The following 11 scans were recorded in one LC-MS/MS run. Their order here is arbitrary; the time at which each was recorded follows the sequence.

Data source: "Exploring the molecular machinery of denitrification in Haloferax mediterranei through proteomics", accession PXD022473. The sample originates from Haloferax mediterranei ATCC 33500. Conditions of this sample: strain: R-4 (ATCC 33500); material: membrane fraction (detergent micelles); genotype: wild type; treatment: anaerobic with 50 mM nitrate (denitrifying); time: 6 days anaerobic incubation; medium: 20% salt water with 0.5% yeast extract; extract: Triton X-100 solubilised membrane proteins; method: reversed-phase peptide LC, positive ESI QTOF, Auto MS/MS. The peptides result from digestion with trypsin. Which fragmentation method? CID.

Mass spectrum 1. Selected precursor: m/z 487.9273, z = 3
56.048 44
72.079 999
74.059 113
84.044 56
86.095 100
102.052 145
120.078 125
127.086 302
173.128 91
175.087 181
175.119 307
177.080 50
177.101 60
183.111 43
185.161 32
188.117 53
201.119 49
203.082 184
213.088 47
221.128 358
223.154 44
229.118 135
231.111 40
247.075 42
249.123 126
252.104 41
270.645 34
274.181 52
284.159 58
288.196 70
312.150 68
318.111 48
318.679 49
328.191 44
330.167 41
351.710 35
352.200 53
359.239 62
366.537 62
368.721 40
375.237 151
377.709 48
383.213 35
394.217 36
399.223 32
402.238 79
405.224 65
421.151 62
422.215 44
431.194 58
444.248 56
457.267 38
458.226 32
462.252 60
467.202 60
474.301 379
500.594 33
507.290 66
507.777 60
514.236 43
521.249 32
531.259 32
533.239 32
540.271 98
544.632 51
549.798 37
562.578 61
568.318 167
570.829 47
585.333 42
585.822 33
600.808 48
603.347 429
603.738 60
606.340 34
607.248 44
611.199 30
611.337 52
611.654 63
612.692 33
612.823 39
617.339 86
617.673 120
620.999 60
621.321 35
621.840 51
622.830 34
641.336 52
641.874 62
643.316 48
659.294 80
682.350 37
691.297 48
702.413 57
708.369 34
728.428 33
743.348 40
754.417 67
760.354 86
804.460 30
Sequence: AMDLVETVEVTVR
Reliability: 0.99
Explained peaks: y1 +R at 175.119; y3 +TV at 375.237; y4 +V at 474.301; y5 +E at 603.347; y6 +V at 702.413; y6++ at 351.710; y7++ +T at 402.238; b2 +AM at 203.082; b3 +D at 318.111; b4 +L at 431.194; b7 +VET at 760.354; y5-H2O at 585.333; y9-H2O++ at 507.290; y9-NH3++ at 507.777; y11-NH3++ at 621.840; a2 at 175.087; VET internal at 330.167; Imm-V at 72.079; Imm-T at 74.059; Imm-E-H2O at 84.044; Imm-L/I at 86.095
Retention time: 83.2 min

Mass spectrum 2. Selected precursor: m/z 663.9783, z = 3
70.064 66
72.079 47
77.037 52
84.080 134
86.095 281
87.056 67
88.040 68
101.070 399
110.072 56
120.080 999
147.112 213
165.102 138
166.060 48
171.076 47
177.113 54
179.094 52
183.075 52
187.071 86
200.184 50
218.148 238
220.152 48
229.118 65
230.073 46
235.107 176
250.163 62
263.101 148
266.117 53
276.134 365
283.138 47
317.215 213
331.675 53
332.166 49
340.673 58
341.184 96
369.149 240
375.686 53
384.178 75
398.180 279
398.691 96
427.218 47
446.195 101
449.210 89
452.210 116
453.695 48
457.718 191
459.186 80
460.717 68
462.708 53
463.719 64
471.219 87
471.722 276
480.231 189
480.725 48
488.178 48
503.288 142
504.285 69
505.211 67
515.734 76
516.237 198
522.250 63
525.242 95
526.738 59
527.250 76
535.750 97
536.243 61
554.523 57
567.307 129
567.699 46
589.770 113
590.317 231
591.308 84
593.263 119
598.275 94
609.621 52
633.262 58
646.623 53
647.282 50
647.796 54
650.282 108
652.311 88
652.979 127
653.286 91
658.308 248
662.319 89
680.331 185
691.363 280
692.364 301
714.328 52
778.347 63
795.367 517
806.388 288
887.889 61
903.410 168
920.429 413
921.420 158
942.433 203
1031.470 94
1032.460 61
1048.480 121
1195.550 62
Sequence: GSHSPTLDFQNDTSGEVAK
Reliability: 0.99
Explained peaks: y1 +K at 147.112; y2 +A at 218.148; y3 +V at 317.215; y5 +GE at 503.288; y6 +S at 590.317; y7 +T at 691.363; y8 +D at 806.388; y9 +N at 920.429; y9++ at 460.717; y10 +Q at 1048.480; y11 +F at 1195.550; y11++ at 598.275; b4 at 369.149; b7 +PTL at 680.331; b7++ at 340.673; b8 +D at 795.367; b8++ at 398.180; b9 +F at 942.433; b9++ at 471.722; b10++ +Q at 535.750; b12++ +ND at 650.282; y9-NH3 at 903.410; y9-NH3++ at 452.210; y10-NH3 at 1031.470; y10-H2O++ at 515.734; y10-NH3++ at 516.237; y11-NH3++ at 589.770; y12-NH3++ at 647.282; b7-H2O at 662.319; b9-H2O++ at 462.708; b10-H2O++ at 526.738; precursor-NH3+++ at 658.308; GE internal at 187.071; LD internal at 229.118; DF-CO internal at 235.107; DF internal at 263.101; FQ internal at 276.134; PTLD internal at 427.218; Imm-P at 70.064; Imm-V at 72.079; Imm-K-NH3 at 84.080; Imm-L/I at 86.095; Imm-N at 87.056; Imm-D at 88.040; Imm-Q at 101.070; Imm-H at 110.072; Imm-F at 120.080
Retention time: 44.8 min

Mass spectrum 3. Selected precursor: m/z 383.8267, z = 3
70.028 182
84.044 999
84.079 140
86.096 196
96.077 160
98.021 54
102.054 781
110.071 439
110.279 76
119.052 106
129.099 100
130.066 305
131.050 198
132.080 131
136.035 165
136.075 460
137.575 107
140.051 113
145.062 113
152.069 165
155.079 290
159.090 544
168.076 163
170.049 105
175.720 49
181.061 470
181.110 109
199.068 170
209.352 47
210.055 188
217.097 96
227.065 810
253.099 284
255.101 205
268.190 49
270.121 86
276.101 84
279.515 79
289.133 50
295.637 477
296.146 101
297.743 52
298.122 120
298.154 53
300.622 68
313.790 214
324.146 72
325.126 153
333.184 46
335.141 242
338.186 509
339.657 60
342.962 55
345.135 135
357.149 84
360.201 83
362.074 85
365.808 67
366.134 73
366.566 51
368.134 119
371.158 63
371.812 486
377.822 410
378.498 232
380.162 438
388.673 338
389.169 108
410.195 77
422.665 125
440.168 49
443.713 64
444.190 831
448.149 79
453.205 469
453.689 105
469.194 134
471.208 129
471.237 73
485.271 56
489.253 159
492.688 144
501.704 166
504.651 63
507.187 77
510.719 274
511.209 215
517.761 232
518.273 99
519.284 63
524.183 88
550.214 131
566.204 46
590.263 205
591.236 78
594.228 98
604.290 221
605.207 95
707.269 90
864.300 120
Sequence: EDEWHDYR
Reliability: 0.99
Explained peaks: y2 +YR at 338.186; y3 +D at 453.205; y4 +H at 590.263; y4++ at 295.637; y5++ +W at 388.673; y7++ +DE at 510.719; y5-NH3++ at 380.162; y6-H2O++ at 444.190; y7-H2O++ at 501.704; b2-H2O at 227.065; a1 at 102.054; precursor-H2O+++ at 377.822; Imm-E-H2O at 84.044; Imm-H at 110.071; Imm-Y at 136.075; Imm-W at 159.090
Retention time: 24.7 min

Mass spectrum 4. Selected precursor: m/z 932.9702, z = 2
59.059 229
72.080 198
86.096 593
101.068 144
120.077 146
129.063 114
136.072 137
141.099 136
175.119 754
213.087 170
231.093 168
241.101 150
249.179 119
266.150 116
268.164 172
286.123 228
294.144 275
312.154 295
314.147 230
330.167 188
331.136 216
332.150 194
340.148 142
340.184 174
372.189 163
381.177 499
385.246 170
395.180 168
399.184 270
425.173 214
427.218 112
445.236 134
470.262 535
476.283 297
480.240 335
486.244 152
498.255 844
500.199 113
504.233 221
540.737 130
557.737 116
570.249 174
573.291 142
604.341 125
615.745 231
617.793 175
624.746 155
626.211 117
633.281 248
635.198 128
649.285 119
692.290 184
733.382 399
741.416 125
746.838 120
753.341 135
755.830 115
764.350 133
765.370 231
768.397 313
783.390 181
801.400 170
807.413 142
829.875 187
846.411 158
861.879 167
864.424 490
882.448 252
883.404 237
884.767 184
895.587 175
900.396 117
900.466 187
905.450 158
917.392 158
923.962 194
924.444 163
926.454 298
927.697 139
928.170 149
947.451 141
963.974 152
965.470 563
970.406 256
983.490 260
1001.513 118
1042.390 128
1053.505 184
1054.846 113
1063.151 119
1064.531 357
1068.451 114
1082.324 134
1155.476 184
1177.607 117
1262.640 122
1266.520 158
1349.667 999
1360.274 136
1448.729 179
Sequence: ETVSVGDLVTMEQTTVR
Reliability: 0.99
Explained peaks: y1 +R at 175.119; y4 +TTV at 476.283; y5 +Q at 604.341; y6 +E at 733.382; y7 +M at 864.424; y8 +T at 965.470; y9 +V at 1064.531; y12 +GDL at 1349.667; y13 +V at 1448.729; y14++ +S at 768.397; b3 +ETV at 330.167; b6 +SVG at 573.291; b8 +DL at 801.400; b9 +V at 900.466; b10 +T at 1001.513; y7-H2O at 846.411; y8-H2O at 947.451; b2-H2O at 213.087; b3-H2O at 312.154; b4-H2O at 399.184; b5-H2O at 498.255; b8-H2O at 783.390; b9-H2O at 882.448; b10-H2O at 983.490; precursor-H2O++ at 923.962; precursor-NH3++ at 924.444; Imm-V at 72.080; Imm-L/I at 86.096
Retention time: 78.3 min

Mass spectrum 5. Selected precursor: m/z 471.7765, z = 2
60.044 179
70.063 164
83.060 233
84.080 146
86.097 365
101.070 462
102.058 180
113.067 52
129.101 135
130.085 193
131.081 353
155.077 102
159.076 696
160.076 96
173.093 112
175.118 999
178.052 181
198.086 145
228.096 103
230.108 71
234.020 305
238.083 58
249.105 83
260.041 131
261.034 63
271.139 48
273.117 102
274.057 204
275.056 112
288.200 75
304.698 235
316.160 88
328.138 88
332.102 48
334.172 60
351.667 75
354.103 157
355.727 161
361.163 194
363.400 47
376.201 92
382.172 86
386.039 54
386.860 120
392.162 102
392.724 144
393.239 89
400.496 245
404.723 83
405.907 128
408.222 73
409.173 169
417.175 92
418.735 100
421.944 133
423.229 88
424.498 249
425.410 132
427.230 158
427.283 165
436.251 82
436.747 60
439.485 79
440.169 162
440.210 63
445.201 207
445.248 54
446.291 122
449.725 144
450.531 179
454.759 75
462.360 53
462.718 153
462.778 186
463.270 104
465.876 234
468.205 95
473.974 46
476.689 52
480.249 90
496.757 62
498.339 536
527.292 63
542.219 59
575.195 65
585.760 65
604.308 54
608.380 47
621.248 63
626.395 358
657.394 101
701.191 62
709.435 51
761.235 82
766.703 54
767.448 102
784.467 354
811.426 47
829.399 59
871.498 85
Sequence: ASGTQPLIR
Reliability: 0.99
Explained peaks: y1 +R at 175.118; y2 +I at 288.200; y4 +PL at 498.339; y5 +Q at 626.395; y7 +GT at 784.467; y8 +S at 871.498; y8++ at 436.251; b2 +AS at 159.076; b5 +GTQ at 445.201; y6-H2O at 709.435; b3-H2O at 198.086; a2 at 131.081; Imm-S at 60.044; Imm-P at 70.063; Imm-L/I at 86.097; Imm-Q at 101.070
Retention time: 26.1 min

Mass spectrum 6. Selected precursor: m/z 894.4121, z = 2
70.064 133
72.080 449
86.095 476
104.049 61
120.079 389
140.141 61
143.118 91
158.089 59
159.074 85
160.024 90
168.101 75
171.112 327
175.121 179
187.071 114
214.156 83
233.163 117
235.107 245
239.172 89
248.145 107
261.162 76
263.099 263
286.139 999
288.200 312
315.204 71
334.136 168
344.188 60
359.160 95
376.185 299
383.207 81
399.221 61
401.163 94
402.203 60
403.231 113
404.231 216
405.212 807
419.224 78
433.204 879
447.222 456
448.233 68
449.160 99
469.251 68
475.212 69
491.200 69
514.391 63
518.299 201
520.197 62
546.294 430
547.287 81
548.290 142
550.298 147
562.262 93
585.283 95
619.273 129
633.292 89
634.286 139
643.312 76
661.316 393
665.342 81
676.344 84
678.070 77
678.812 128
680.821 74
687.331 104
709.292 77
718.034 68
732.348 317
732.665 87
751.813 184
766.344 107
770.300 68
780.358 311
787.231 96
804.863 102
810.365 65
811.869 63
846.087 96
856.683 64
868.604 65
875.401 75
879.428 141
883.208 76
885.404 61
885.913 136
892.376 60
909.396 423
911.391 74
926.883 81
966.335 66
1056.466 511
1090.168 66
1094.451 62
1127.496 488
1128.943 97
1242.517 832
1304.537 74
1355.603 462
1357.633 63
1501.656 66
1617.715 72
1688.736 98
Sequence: VADFIDAFEDDFDIR
Reliability: 0.99
Explained peaks: y1 +R at 175.121; y2 +I at 288.200; y3 +D at 403.231; y4 +F at 550.298; y6 +DD at 780.358; y7 +E at 909.396; y8 +F at 1056.466; y9 +A at 1127.496; y10 +D at 1242.517; y11 +I at 1355.603; y13 +DF at 1617.715; y14 +A at 1688.736; b2 +VA at 171.112; b3 +D at 286.139; b4 +F at 433.204; b5 +I at 546.294; b6 +D at 661.316; b7 +A at 732.348; b8 +F at 879.428; y1-NH3 at 158.089; y7-NH3 at 892.376; b6-H2O at 643.312; a2 at 143.118; a4 at 405.212; a5 at 518.299; precursor-H2O++ at 885.404; precursor-NH3++ at 885.913; AD-CO internal at 159.074; AD internal at 187.071; ADF internal at 334.136; DFI internal at 376.185; ADFI internal at 447.222; Imm-V at 72.080; Imm-L/I at 86.095; Imm-F at 120.079
Retention time: 110.2 min

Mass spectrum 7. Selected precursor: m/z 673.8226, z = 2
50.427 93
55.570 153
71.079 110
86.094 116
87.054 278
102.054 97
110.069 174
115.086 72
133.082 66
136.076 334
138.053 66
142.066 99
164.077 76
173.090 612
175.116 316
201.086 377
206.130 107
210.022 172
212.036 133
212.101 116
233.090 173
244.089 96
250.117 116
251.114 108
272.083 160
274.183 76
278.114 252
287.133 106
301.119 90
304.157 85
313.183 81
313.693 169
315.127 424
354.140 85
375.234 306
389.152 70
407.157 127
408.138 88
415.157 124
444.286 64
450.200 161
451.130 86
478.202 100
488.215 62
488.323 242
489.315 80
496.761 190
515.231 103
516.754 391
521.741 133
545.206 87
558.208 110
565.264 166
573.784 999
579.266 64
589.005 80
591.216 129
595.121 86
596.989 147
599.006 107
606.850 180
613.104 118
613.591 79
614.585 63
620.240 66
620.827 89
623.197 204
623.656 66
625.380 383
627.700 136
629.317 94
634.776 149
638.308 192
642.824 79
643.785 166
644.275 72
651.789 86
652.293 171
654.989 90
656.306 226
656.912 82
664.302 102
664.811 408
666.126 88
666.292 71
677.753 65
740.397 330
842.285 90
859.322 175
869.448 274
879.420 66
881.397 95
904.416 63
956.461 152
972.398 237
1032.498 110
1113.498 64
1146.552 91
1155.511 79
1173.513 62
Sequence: AENYEDHLTVR
Reliability: 0.99
Explained peaks: y1 +R at 175.116; y2 +V at 274.183; y3 +T at 375.234; y4 +L at 488.323; y5 +H at 625.380; y6 +D at 740.397; y7 +E at 869.448; y8 +Y at 1032.498; y8++ at 516.754; y9 +N at 1146.552; y9++ at 573.784; y10++ +E at 638.308; b2 +AE at 201.086; b3 +N at 315.127; b4 +Y at 478.202; b7 +EDH at 859.322; b8 +L at 972.398; y9-NH3++ at 565.264; b7-NH3 at 842.285; b10-NH3 at 1155.511; a2 at 173.090; a3 at 287.133; a4 at 450.200; precursor-H2O++ at 664.811; NY-CO internal at 250.117; NY internal at 278.114; ENY internal at 407.157; YED internal at 408.138; Imm-L/I at 86.094; Imm-N at 87.054; Imm-E at 102.054; Imm-H at 110.069; Imm-Y at 136.076
Retention time: 32.8 min

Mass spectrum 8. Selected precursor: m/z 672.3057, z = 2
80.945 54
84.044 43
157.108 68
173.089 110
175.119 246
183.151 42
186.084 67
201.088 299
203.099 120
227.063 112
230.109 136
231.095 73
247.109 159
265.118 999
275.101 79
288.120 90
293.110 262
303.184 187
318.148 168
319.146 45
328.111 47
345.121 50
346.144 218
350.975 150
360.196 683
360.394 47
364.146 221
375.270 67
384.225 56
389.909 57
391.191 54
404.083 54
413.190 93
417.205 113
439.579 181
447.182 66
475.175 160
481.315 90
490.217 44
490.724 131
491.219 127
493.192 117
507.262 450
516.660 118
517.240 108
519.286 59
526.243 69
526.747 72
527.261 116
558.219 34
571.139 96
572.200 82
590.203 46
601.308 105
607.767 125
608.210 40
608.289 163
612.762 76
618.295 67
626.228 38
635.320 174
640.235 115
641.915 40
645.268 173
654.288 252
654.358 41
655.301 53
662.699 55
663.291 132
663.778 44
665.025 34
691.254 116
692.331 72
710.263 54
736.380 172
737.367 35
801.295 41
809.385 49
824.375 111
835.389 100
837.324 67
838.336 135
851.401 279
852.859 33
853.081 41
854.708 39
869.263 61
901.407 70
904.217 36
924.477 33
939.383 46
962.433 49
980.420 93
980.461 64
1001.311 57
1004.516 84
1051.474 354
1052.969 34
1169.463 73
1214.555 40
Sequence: EYAEDTQFGQR
Reliability: 0.90
Explained peaks: y1 +R at 175.119; y3 +GQ at 360.196; y4 +F at 507.262; y5 +Q at 635.320; y6 +T at 736.380; y7 +D at 851.401; y8 +E at 980.461; y8++ at 490.724; y9 +A at 1051.474; y9++ at 526.243; y10 +Y at 1214.555; y10++ at 607.767; b2 +EY at 293.110; b3 +A at 364.146; b4 +E at 493.192; b5 +D at 608.210; b7 +TQ at 837.324; b10 +FGQ at 1169.463; y1-H2O at 157.108; y5-NH3 at 618.295; y7-H2O++ at 417.205; y8-H2O at 962.433; y9-H2O++ at 517.240; b2-H2O at 275.101; b3-H2O at 346.144; b4-H2O at 475.175; b5-H2O at 590.203; b6-H2O at 691.254; a2 at 265.118; precursor-H2O++ at 663.291; precursor-NH3++ at 663.778; AE internal at 201.088; Imm-E-H2O at 84.044; y9++ iso1 at 526.747
Retention time: 30.1 min

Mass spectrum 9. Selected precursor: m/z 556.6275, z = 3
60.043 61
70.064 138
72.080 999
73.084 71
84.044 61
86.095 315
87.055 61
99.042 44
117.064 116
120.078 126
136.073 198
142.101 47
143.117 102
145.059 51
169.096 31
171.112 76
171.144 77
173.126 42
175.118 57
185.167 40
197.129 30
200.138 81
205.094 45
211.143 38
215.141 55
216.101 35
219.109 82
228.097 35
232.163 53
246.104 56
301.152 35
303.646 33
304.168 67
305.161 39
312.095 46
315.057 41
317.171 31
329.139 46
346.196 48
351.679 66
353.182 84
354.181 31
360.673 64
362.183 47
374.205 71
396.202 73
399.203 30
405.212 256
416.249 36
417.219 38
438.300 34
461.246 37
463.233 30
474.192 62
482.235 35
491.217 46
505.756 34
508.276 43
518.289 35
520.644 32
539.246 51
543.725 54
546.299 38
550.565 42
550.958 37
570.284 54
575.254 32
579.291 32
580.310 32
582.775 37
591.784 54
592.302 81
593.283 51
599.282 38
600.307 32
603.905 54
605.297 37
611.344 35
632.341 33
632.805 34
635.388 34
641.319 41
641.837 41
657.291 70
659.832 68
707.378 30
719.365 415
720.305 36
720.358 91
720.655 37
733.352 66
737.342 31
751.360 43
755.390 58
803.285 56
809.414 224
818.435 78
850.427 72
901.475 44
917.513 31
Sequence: SGTLTYQVVSNLTER
Reliability: 0.99
Explained peaks: y1 +R at 175.118; y3 +TE at 405.212; y4 +L at 518.289; y5 +N at 632.341; y6 +S at 719.365; y7 +V at 818.435; y8 +V at 917.513; b2 +SG at 145.059; b3 +T at 246.104; b7 at 751.360; b8 +V at 850.427; y6-NH3++ at 351.679; b3-H2O at 228.097; b6-H2O at 605.297; b7-H2O at 733.352; a2 at 117.064; precursor-NH3+++ at 550.958; TL-H2O internal at 197.129; TL internal at 215.141; VSN internal at 301.152; Imm-S at 60.043; Imm-V at 72.080; Imm-E-H2O at 84.044; Imm-L/I at 86.095; Imm-N at 87.055; Imm-Y at 136.073; Imm-V iso1 at 73.084
Retention time: 70.7 min

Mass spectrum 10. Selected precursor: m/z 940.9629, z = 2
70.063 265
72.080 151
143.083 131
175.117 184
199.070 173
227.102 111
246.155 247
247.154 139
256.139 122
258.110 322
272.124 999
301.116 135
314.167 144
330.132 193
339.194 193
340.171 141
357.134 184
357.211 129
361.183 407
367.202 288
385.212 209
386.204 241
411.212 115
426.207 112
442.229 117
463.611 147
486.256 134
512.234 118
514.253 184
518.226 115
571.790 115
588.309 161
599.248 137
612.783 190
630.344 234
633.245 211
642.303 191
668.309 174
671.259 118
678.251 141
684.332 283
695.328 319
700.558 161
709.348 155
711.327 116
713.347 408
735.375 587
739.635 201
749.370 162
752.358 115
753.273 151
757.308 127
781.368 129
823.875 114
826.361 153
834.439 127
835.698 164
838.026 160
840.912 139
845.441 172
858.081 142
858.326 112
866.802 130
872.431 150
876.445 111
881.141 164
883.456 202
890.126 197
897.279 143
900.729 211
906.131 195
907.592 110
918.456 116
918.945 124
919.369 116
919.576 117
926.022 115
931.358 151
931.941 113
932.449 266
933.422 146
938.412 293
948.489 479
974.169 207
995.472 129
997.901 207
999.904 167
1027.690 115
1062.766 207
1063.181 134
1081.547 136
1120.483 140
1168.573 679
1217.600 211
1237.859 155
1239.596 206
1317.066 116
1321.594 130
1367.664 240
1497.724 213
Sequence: EAAIEQAGYNVFNLDAR
Reliability: 0.99
Explained peaks: y1 +R at 175.117; y2 +A at 246.155; y3 +D at 361.183; y5 +NL at 588.309; y6 +F at 735.375; y7 +V at 834.439; y8 +N at 948.489; y10 +GY at 1168.573; y11 +A at 1239.596; y12 +Q at 1367.664; y12++ at 684.332; y15++ +AIE at 840.912; y16++ +A at 876.445; b3 +EAA at 272.124; b4 +I at 385.212; b5 +E at 514.253; b6 +Q at 642.303; b7 +A at 713.347; b9 +GY at 933.422; b4-H2O at 367.202; b7-H2O at 695.328; b8-H2O at 752.358; a4 at 357.211; a5 at 486.256; precursor-H2O++ at 931.941; precursor-NH3++ at 932.449; AIE internal at 314.167; AIEQ internal at 442.229; Imm-V at 72.080
Retention time: 77.7 min

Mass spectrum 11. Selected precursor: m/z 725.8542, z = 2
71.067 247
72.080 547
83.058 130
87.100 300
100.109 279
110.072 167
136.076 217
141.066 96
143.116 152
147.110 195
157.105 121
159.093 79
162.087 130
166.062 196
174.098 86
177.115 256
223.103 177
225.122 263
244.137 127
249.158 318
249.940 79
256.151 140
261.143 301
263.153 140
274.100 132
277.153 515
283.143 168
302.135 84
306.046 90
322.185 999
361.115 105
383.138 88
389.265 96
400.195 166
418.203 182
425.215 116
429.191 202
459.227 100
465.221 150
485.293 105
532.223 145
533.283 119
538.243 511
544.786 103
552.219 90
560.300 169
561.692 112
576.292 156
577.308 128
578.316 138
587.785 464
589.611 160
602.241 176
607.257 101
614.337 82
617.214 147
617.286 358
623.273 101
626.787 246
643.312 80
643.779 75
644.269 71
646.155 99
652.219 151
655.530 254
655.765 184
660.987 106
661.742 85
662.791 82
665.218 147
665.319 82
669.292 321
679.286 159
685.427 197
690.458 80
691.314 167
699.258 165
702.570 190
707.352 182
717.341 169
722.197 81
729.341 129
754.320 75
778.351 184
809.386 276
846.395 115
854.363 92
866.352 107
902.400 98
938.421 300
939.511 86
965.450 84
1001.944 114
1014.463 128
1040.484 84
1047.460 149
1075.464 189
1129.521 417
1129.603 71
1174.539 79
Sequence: IYVHESVADDFR
Reliability: 0.99
Explained peaks: y2 +FR at 322.185; y5 +ADD at 623.273; y7 +SV at 809.386; y8 +E at 938.421; y9 +H at 1075.464; y9++ at 538.243; y10 +V at 1174.539; y10++ at 587.785; b2 +IY at 277.153; b10 at 1129.521; a2 at 249.158; precursor-NH3++ at 717.341; YVH internal at 400.195; Imm-V at 72.080; Imm-H at 110.072; Imm-Y at 136.076
Retention time: 48.2 min